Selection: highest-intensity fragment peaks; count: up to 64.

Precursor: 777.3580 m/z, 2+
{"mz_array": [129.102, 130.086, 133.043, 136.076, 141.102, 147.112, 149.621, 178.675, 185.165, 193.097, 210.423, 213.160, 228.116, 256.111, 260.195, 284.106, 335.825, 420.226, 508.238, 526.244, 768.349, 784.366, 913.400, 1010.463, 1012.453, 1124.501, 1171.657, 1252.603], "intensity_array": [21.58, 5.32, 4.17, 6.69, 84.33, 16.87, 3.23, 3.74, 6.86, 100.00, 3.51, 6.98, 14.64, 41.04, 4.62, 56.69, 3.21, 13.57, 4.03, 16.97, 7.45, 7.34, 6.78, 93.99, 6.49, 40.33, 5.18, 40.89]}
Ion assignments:
  147.11 y1 +K
  260.20 y2 +L
  420.23 y3 +C[Carbamidomethyl]
  784.37 y6 +SNY
  913.40 y7 +E
  1010.46 y8 +P
  1124.50 y9 +N
  1252.60 y10 +K
  129.10 y1-H2O
  130.09 y1-NH3
  284.11 b2-H2O
  526.24 b4-H2O
  768.35 prec-H2O++
  133.04 imm C(cam)
  136.08 imm Y
Best match: [Acetyl]-VC[Carbamidomethyl]KNPESNYC[Carbamidomethyl]LK
Estimated probability: 0.99
Also possible: n/a
Modifications: acetylation on the N-terminus, carbamidomethylation on C2 and carbamidomethylation on C10; Precursor mass error: +0.0 ppm; Matched intensity: 55%; From protein: All-trans-retinol dehydrogenase [NAD(+)] ADH1B (ADH1B, P00325); Species: Homo sapiens; Residues the ladder does not order: V1-C2, S7-Y9

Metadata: Sample source (organism): Homo sapiens. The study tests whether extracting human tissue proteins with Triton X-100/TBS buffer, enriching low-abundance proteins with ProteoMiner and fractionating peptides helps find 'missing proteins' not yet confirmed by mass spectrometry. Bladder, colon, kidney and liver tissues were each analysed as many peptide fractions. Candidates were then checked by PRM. The sample: material: liver tissue; method: LC-MS/MS, Q Exactive HF. Proteins were cut into peptides with trypsin. Fragmentation technique: HCD.